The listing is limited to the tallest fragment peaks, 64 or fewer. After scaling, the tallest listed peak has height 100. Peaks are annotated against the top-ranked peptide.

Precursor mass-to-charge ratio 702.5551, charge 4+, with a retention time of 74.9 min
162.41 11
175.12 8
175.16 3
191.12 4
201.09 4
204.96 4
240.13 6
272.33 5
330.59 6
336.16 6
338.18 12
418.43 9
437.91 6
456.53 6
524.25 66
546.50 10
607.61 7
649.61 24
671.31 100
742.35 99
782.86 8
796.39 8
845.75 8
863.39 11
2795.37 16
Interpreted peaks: 175.12 y1, 338.18 y2, 524.25 y4, 671.31 y5, 336.16 y5++, 742.35 y6, 782.86 y13-H2O++, 240.13 b2-H2O, 796.39 b7-H2O
Candidates, best first:
- EKEEGQIDS(+79.97)EVRPMNNEAFGEYR, probability 60%
Precursor neutral mass: 2806.191 Da

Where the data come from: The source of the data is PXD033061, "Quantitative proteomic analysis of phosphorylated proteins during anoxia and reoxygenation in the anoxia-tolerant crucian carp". This sample is of Carassius carassius origin. The sample: material: brain; extract: phosphopeptides (TiO2 enrichment). The digesting enzyme was trypsin. The data come from Q Exactive.